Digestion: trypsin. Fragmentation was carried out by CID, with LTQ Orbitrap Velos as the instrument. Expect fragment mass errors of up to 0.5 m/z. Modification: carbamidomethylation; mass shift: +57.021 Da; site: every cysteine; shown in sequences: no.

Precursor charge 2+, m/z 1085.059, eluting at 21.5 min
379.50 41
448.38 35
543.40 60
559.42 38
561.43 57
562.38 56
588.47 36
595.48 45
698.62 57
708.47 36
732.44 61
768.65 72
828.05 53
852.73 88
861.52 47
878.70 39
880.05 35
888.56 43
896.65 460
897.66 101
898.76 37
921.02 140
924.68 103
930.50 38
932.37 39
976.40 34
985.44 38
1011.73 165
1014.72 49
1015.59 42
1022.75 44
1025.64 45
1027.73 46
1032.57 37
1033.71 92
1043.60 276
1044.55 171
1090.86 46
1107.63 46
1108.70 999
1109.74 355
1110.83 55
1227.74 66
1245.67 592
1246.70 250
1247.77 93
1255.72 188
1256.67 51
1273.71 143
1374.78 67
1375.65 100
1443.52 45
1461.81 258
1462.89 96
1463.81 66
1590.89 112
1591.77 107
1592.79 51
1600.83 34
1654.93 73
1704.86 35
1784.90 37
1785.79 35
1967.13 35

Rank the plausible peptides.
EAEK(+8)LESEHPDQAQAILSR(+10) - almost certain, 99%

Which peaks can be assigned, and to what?
448.38	b4-18
561.43	b5-18
708.47	b6
768.65	y7
852.73	y15^2
878.70	y8-18
896.65	y8
897.66	y8 iso1
924.68	b8
1011.73	y9
1033.71	a9
1043.60	b9-18
1108.70	y10
1109.74	y10 iso1
1227.74	y11-18
1245.67	y11
1246.70	y11 iso1
1255.72	b11-18
1273.71	b11
1374.78	y12
1461.81	y13
1462.89	y13 iso1
1590.89	y14
1591.77	y14 iso1
1600.83	b14
1654.93	b15-17
1784.90	b16
1785.79	b16 iso1
1967.13	b18-18

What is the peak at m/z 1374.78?
For m/z 1374.78, the assignment is y12: the last 12 residues (EHPDQAQAILSR), charge 1+.

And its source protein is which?
Spectrin beta chain, non-erythrocytic 1 (Sptbn1, Q62261), residues 1018 to 1036.

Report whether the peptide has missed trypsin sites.
Count: 0.

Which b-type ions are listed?
b6, b8, b11, b14 and b16.